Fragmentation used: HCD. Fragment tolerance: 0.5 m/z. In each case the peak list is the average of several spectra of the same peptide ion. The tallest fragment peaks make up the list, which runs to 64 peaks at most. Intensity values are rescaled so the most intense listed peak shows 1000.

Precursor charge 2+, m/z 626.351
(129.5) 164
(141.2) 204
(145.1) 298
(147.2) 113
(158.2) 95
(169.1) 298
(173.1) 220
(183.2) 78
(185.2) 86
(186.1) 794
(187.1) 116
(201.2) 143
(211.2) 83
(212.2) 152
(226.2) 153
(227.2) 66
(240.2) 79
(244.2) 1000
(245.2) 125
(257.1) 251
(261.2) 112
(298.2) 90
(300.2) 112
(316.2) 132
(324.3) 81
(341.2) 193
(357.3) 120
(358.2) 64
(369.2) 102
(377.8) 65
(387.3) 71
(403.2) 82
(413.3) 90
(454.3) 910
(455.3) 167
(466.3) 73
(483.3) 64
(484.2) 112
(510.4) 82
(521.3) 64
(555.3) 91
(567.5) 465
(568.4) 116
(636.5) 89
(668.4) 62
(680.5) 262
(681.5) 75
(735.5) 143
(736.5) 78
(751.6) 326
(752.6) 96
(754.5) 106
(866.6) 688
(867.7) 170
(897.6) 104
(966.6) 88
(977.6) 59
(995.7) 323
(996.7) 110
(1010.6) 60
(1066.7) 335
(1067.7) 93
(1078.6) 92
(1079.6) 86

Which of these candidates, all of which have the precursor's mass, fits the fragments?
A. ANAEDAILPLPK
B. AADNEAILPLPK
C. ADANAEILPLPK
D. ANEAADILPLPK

Best fit: A
Matched b and y ions per candidate: 13 for A, 9 for B, 8 for C and 10 for D.

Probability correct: 99%
Peak identities: 147.2 (y_1); 158.2 (a_2); 169.1 (b_2-17); 186.1 (b_2); 226.2 (y_2-18); 240.2 (b_3-17); 244.2 (y_2); 257.1 (b_3); 357.3 (y_3); 369.2 (b_4-17); 454.3 (y_4); 455.3 (y_4+i); 483.3 (b_5-18); 484.2 (b_5-17); 555.3 (b_6-17); 567.5 (y_5); 568.4 (y_5+i); 668.4 (b_7-17); 680.5 (y_6); 681.5 (y_6+i); 751.6 (y_7); 752.6 (y_7+i); 866.6 (y_8); 867.7 (y_8+i); 977.6 (y_9-18); 995.7 (y_9); 996.7 (y_9+i); 1066.7 (y_10); 1067.7 (y_10+i)